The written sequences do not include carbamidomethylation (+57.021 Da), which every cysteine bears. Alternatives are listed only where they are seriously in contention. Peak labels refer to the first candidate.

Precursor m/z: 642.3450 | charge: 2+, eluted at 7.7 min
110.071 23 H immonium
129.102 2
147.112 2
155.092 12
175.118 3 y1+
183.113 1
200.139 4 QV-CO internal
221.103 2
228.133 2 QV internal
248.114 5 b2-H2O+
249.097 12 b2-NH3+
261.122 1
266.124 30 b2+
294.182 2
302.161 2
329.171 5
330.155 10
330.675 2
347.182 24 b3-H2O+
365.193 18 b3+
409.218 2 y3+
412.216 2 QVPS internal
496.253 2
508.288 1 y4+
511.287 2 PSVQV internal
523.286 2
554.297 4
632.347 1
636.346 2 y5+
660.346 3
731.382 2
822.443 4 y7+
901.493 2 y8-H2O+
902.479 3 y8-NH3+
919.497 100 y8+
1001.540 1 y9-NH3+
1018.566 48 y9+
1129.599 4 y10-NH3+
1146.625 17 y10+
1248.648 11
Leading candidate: HQVPSVQVFSR
Confidence in the match: 0.99
Formula: C57H90N18O16
Mass error: -2.2 ppm
Matched intensity: 82%
Bonds covered: 8 of 10
Precursor neutral mass: 1282.675 Da
Stretches of unproven order: S5-V6, F9-S10

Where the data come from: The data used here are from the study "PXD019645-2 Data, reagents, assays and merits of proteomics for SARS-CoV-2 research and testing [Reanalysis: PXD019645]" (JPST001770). Protease for the digest: trypsin. The measurements were made on Orbitrap Fusion Lumos.